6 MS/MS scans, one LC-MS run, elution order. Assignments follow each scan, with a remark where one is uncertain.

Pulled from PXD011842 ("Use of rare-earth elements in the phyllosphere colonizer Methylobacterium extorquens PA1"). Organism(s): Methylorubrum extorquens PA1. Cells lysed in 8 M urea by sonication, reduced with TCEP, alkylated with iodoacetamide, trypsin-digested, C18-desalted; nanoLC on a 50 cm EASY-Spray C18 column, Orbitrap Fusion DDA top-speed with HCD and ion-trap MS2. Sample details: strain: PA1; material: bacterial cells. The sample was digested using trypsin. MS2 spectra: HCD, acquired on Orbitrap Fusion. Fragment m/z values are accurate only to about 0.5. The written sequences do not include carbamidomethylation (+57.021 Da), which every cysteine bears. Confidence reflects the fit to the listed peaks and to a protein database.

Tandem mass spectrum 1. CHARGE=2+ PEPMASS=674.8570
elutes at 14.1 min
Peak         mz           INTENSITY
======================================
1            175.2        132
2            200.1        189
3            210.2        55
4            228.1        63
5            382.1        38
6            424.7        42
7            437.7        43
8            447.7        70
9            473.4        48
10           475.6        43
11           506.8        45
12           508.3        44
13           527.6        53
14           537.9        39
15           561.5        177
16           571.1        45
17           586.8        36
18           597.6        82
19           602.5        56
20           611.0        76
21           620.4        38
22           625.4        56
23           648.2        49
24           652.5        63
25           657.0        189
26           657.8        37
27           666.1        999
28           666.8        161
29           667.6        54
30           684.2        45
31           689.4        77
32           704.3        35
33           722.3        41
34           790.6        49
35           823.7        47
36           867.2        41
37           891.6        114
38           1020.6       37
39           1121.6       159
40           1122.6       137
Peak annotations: 175.2 [y_1], 473.4 [y_4], 602.5 [y_5], 689.4 [y_6], 891.6 [y_8], 1020.6 [y_9], 1121.6 [y_10], 561.5 [y_10(2+)], 611.0 [y_11(2+)], 228.1 [b_2], 210.2 [b_2-18], 200.1 [a_2], 666.1 [precursor-18(2+)], 666.8 [precursor-17(2+)], 1122.6 [y_10 iso1]
Plausible peptides:
* QVTETTSEGLKR - 99%
Modified residues: none; Mass error: +0.0 ppm; From protein: Trigger factor (tig, A9W5F4)

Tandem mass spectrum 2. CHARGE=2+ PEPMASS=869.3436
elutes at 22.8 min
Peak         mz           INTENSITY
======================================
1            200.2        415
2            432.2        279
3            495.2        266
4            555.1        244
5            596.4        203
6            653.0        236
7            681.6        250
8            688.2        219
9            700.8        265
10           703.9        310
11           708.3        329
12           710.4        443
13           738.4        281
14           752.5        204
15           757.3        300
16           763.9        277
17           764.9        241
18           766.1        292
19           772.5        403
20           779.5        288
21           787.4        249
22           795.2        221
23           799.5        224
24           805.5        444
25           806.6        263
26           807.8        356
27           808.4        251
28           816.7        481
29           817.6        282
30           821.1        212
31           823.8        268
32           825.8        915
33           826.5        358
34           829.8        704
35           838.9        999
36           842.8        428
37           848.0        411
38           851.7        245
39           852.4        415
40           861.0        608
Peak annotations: none
Plausible peptides: no peptide assigned

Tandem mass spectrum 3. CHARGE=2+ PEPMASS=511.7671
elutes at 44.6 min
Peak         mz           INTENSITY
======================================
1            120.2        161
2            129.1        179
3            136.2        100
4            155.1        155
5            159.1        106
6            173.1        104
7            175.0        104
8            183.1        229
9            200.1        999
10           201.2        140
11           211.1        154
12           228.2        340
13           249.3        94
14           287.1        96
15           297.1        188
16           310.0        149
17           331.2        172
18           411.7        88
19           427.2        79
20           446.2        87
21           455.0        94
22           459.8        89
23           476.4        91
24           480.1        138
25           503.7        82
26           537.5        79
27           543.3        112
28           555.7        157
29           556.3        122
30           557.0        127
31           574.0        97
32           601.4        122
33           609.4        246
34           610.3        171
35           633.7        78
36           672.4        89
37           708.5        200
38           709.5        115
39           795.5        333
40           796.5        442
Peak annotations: none
Plausible peptides: none found

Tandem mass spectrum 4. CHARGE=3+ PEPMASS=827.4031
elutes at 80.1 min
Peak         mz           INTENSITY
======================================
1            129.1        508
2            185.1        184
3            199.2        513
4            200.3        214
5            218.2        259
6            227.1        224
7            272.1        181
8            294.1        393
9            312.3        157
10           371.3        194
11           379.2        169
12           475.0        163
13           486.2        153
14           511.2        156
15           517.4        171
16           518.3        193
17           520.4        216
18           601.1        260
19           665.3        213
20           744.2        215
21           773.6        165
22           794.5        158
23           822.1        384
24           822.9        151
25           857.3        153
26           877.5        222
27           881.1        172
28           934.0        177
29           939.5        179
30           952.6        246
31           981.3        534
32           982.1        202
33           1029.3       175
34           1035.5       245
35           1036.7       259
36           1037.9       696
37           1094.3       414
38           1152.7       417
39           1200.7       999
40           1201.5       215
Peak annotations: none
Plausible peptides: unidentified

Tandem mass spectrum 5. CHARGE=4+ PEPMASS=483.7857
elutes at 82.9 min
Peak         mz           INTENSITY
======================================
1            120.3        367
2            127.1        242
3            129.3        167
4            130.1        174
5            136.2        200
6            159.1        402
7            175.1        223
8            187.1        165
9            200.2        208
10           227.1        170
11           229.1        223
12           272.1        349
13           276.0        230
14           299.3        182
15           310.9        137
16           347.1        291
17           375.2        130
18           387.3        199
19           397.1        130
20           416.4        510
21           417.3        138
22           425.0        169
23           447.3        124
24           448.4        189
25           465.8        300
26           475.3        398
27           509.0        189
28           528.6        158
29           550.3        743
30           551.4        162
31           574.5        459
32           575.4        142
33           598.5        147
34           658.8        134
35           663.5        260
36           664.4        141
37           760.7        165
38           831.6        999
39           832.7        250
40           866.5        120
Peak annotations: 175.1 [y_1], 387.3 [y_3], 448.4 [b_5]
Plausible peptides:
* APAAHRLITEITDRLVR - 60%
* another sequence or form - 40%

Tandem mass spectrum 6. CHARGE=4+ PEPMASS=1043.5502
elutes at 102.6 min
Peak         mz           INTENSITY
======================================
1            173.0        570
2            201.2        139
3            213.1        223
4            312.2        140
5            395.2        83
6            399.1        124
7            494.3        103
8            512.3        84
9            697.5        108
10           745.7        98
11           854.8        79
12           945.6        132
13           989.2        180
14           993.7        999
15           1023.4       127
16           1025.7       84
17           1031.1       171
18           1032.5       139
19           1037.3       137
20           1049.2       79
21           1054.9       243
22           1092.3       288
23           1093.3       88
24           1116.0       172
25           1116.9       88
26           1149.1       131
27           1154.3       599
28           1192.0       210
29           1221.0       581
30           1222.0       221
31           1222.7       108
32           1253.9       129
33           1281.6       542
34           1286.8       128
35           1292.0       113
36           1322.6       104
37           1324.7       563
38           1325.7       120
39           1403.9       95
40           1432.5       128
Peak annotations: 945.6 [y_9], 1032.5 [y_10], 1023.4 [y_19(2+)], 1286.8 [y_24(2+)], 1322.6 [y_25(2+)], 1403.9 [y_26(2+)], 1031.1 [y_29(3+)], 1116.0 [y_32(3+)], 1154.3 [y_33(3+)], 1192.0 [y_34(3+)], 1221.0 [y_35(3+)], 1253.9 [y_36(3+)], 1292.0 [y_37(3+)], 1324.7 [y_38(3+)], 201.2 [b_2], 395.2 [b_4-18], 494.3 [b_5-18], 173.0 [a_2], 512.3 [b_5 or y_5-17], 1054.9 [b_21-18(2+) or y_30(3+)], 1432.5 [y_27(2+) or y_14]
Plausible peptides:
* TVPDVSLNALANLGYAEGGFHRPVYPGETLSTVSEVIGLK - 90%
Modified residues: none; Mass error: +1.9 ppm